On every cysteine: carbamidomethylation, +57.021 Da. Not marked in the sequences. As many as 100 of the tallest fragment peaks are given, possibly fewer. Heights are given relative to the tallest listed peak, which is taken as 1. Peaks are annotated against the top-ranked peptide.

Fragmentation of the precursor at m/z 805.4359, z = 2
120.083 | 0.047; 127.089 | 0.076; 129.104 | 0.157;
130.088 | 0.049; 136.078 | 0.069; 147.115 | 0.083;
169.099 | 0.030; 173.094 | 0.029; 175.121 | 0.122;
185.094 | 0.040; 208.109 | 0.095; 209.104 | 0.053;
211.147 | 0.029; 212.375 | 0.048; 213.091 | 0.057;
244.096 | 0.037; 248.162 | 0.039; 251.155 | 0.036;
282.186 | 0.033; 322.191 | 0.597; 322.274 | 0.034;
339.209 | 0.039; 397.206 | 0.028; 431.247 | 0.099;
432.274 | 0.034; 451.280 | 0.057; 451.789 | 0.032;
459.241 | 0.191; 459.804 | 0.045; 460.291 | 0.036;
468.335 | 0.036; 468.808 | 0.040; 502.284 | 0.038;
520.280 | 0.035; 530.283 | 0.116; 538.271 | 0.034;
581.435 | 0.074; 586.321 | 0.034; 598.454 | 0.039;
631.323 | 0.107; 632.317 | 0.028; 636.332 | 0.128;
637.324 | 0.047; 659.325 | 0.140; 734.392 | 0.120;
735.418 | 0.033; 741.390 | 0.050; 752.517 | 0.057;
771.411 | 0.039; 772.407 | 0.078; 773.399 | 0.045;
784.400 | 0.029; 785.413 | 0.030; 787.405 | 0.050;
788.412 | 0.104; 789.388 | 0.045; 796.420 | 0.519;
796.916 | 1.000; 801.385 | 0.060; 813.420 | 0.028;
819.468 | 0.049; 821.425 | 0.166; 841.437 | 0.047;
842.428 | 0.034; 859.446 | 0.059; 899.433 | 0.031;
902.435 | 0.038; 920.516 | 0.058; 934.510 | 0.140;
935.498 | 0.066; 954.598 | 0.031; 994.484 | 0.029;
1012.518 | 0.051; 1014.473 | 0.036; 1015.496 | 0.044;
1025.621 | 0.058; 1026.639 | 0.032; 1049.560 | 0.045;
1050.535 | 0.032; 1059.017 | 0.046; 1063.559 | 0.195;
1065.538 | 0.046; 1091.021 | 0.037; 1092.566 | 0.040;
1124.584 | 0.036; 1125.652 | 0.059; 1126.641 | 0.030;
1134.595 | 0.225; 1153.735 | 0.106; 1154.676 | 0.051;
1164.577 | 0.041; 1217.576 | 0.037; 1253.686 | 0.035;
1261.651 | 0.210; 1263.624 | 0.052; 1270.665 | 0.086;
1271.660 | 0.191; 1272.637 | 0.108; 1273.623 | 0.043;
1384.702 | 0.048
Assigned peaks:
796.916  parent-NH3²⁺
322.191  y(2)
796.420  parent-H2O²⁺
1134.595  y(10)
1063.559  y(9)
459.241  b(4)-NH3
1271.660  y(11)
821.425  y(7)
934.510  y(8)
659.325  b(6)-NH3
636.332  y(11)²⁺
175.121  y(1)
734.392  y(6)
530.283  b(5)-NH3
208.109  b(2)-H2O
1270.665  b(12)-H2O
772.407  b(7)-NH3
859.446  b(8)-NH3
209.104  HA internal
741.390  y(13)²⁺
120.083  F immonium
185.094  SP internal
339.209  b(3)
771.411  b(7)-H2O
251.155  IH internal
538.271  y(4)
211.147  PI internal
ID: QPIHAELSPVTDFR
Posterior probability: 90%
Other possibilities: none
Chemical formula: C72H112N20O22; Calculated monoisotopic mass: 1608.8260 Da; Precursor error: +19.4 ppm; Backbone bonds with an ion: 10 of 13; Organism: Homo sapiens; Precursor neutral mass: 1608.857 Da; Termini: one end was not made by the enzyme

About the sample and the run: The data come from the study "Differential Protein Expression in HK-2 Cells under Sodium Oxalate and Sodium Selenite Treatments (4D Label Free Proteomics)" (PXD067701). Species of origin: Homo sapiens. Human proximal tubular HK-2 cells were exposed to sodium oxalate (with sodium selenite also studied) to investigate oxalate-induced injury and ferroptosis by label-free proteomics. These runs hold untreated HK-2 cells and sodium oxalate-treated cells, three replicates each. Recorded for this sample: strain: HK-2; material: cells. The peptides result from digestion with trypsin. Measured on Q Exactive (HCD).